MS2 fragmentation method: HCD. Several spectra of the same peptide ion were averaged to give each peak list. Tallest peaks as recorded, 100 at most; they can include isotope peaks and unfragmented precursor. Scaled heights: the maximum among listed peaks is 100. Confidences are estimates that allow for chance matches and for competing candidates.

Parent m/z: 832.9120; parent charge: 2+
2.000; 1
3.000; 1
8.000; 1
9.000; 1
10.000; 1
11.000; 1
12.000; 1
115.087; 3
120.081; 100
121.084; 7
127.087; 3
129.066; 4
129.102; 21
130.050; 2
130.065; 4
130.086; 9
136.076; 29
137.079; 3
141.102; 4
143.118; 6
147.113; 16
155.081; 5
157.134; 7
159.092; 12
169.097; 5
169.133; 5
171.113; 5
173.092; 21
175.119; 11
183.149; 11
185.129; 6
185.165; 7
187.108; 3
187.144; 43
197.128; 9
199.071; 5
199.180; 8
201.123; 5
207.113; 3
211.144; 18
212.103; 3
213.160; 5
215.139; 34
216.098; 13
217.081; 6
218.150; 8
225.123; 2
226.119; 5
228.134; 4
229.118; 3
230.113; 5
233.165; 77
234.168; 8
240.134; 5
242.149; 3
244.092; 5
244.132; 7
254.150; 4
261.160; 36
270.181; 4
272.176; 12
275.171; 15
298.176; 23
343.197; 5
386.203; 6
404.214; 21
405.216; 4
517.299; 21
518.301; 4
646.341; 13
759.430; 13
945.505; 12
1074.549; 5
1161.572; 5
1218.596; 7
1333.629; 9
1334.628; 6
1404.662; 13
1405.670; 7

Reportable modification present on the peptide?
Yes, it has deamidation on N4.

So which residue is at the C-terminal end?
K, that is, lysine.

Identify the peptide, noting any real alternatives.
1. FLAN[Deamidated]GSEWLELEGAK (99%)

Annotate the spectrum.
147.11 (y1), 218.15 (y2), 275.17 (y3), 404.21 (y4), 517.30 (y5), 646.34 (y6), 759.43 (y7), 945.51 (y8), 1074.55 (y9), 1161.57 (y10), 1218.60 (y11), 1333.63 (y12), 1404.66 (y13), 261.16 (b2), 129.10 (y1-18), 130.09 (y1-17), 201.12 (y2-17), 386.20 (y4-18), 233.17 (a2), 129.07 (GA internal), 157.13 (LA-28 internal), 185.13 (LA internal), 199.07 (SE-18 internal), 217.08 (SE internal), 244.09 (AN[Deamidated]G internal), 120.08 (Imm-F), 159.09 (Imm-W), 121.08 (Imm-F isotope), 234.17 (a2 isotope), 405.22 (y4 isotope), 518.30 (y5 isotope), 1334.63 (y12 isotope), 1405.67 (y13 isotope)

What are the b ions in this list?
b2.

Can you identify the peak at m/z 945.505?
Assignment for m/z 945.505: y8, i.e. the last 8 residues (WLELEGAK), charge 1+.

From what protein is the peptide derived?
Uncharacterized protein YjjI (yjjI, P37342), residues 79 to 93.

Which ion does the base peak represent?
The signal at m/z 120.081 is annotated Imm-F: the immonium ion of phenylalanine.